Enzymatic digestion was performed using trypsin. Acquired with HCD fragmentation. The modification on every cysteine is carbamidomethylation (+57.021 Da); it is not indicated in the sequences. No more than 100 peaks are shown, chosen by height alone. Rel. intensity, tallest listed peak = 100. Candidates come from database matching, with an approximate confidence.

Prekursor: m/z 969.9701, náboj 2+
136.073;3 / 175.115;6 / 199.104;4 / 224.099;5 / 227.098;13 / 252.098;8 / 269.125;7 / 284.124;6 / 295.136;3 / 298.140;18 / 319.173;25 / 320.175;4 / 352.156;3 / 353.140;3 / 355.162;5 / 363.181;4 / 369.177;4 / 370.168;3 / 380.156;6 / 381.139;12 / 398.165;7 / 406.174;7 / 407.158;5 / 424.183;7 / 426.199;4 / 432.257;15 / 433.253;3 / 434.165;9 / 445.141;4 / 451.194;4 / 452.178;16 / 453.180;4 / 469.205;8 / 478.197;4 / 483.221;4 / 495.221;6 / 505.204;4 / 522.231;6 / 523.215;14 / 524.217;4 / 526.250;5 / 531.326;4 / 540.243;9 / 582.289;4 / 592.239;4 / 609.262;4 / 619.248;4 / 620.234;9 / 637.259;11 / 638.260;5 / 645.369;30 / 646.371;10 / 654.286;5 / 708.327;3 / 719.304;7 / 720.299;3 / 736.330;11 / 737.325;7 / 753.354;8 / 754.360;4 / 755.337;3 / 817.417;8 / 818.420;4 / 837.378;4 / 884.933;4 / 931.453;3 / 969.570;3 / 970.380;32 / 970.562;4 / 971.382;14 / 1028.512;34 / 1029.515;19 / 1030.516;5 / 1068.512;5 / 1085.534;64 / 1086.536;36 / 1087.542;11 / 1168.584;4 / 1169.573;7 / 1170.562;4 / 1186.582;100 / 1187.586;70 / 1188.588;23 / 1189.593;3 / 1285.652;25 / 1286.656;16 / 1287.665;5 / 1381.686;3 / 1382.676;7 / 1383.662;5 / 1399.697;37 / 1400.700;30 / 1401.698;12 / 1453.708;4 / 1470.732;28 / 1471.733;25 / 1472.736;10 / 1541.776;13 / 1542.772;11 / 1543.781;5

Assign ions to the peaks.
mz,ion
1186.582,y12
1187.586,y12 isotope
1085.534,y11
1399.697,y14
1086.536,y11 isotope
1028.512,y10
645.369,y6
1400.700,y14 isotope
1470.732,y15
1471.733,y15 isotope
319.173,y3
1285.652,y13
1188.588,y12 2nd isotope
1029.515,y10 isotope
298.140,internal PEA
1286.656,y13 isotope
452.178,b5-NH3
432.257,y4
523.215,b6-NH3
1541.776,y16
1401.698,y14 2nd isotope
381.139,b4-NH3
1087.542,y11 2nd isotope
1542.772,y16 isotope
736.330,b8-NH3
637.259,b7-NH3
1472.736,y15 2nd isotope
646.371,y6 isotope
540.243,b6
753.354,b8
469.205,b5
817.417,y8
252.098,b3-NH3
398.165,b4
269.125,b3
1382.676,y14-NH3
284.124,internal GPE
522.231,b6-H2O
380.156,b4-H2O
1287.665,y13 2nd isotope
1543.781,y16 2nd isotope
1030.516,y10 2nd isotope
1068.512,y11-NH3
654.286,b7
638.260,b7-NH3 isotope
355.162,internal GPEA
837.378,b9-NH3
369.177,internal PEAA
524.217,b6-NH3 isotope
451.194,b5-H2O
818.420,y8 isotope
1453.708,y15-NH3
531.326,y5
754.360,b8 isotope
453.180,b5-NH3 isotope
320.175,y3 isotope
483.221,internal PEAAN
582.289,internal PEAANV
931.453,y9
1381.686,y14-H2O
1189.593,y12 3rd isotope

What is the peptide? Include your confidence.
NGPEAANVTGPNGDNVIGSR (0.99)

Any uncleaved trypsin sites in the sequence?
None were missed.